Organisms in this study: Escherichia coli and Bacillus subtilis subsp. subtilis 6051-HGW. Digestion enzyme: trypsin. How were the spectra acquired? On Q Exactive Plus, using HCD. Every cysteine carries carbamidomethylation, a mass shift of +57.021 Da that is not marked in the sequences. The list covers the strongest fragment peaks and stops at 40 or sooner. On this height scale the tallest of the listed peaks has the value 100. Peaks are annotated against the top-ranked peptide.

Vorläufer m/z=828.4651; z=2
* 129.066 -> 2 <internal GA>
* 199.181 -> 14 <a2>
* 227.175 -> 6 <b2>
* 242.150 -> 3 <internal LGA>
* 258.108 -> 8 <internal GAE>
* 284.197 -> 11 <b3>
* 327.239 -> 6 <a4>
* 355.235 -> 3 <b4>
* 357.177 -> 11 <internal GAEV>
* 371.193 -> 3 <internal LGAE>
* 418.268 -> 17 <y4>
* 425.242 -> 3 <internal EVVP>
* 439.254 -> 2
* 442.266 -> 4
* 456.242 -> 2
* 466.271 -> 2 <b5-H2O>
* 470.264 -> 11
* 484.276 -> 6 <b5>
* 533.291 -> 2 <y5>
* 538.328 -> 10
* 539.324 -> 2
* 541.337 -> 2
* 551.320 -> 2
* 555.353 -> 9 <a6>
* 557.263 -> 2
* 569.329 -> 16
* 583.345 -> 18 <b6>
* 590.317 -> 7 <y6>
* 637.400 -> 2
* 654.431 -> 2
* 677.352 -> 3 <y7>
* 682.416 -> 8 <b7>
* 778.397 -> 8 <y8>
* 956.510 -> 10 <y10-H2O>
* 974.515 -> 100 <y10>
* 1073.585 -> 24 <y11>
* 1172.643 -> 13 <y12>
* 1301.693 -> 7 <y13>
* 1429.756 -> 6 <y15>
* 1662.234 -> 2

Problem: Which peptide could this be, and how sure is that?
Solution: LLGAEVVPVTSGN[Deamidated]GTLK (prob. 0.99)